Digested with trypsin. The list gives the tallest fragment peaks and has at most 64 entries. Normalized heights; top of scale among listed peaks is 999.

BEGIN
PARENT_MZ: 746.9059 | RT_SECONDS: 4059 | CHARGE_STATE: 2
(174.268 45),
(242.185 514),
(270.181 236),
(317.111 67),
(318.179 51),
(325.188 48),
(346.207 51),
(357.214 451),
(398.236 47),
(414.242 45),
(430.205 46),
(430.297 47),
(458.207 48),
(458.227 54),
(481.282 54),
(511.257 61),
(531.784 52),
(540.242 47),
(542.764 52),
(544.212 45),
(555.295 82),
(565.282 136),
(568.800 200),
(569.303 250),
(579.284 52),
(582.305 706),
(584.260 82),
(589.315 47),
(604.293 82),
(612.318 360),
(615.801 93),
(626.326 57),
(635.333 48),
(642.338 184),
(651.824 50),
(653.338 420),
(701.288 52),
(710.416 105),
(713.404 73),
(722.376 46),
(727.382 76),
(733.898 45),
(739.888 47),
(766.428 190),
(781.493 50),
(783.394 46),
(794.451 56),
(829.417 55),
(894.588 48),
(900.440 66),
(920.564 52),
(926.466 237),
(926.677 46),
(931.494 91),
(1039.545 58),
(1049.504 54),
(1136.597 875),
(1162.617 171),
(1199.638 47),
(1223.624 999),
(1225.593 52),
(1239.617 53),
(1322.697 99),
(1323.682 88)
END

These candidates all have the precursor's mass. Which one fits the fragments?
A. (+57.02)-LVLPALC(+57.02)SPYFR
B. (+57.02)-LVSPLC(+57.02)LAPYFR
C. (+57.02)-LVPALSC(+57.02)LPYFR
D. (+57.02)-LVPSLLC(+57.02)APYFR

It's B: (+57.02)-LVSPLC(+57.02)LAPYFR.

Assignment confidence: 85%
Assignments:
582.305 y4
653.338 y5
766.428 y6
926.466 y7
1039.545 y8
1136.597 y9
568.800 y9 2+
1223.624 y10
612.318 y10 2+
1322.697 y11
270.181 b2
357.214 b3
727.382 b6
565.282 y4-NH3
242.185 a2
458.207 internal SPLC(+57.02)
555.295 internal PLC(+57.02)LA
569.303 y9 2+ M+1